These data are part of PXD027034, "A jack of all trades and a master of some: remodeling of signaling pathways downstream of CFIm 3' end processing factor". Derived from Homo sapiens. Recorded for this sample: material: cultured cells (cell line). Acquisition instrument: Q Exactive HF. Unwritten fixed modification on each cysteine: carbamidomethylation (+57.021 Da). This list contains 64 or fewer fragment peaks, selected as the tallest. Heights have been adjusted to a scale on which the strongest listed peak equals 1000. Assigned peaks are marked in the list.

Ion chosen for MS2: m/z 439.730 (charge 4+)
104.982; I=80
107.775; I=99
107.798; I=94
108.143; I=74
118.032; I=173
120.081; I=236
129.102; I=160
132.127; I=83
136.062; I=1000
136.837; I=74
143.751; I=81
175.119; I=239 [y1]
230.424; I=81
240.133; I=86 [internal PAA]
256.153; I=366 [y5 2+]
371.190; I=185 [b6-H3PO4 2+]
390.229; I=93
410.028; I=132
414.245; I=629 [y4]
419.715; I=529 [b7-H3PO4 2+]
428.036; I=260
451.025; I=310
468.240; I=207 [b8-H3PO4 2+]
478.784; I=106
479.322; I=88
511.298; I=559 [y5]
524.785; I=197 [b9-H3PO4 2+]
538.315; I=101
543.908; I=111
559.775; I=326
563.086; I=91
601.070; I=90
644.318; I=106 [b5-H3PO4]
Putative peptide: M(+15.99)RKET(+79.97)PPPLVPPAAR (high, 99%)
Modified residues: oxidation on M1 and phosphorylation on T5 | Molecular formula: C74H127N22O23PS | Bond coverage: 3 of 14 | Protein match: Methylosome protein WDR77 (WDR77, Q9BQA1)